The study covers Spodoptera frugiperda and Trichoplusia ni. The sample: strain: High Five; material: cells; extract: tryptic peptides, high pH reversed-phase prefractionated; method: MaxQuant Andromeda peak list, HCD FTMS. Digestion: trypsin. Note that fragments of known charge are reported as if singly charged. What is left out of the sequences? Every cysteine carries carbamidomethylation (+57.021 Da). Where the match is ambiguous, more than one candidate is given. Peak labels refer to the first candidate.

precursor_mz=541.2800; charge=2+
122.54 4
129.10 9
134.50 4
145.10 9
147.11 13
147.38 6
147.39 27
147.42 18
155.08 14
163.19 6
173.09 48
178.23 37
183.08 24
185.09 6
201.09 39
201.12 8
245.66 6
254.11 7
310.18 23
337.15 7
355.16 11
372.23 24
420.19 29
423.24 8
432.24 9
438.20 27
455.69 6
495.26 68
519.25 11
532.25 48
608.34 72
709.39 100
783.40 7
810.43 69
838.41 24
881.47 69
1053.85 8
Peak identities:
129.10  y1-H2O
147.11  y1
173.09  a2
183.08  b2-H2O
201.09  b2
254.11  b3-H2O
310.18  y2
355.16  b4-H2O
432.24  y8-H2O^2
495.26  y4
608.34  y5
709.39  y6
810.43  y7
881.47  y8
Peptide call: EAATTLGQYK
Certainty: confident, 99%
Chemical formula: C47H76N12O17 | Monoisotopic mass: 1080.5451 Da | Mass error: +0.3 ppm | Matched intensity: 62% | Cleavages seen: 7 of 9 | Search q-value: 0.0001 | Species: Trichoplusia ni | Measured neutral mass: 1080.545 Da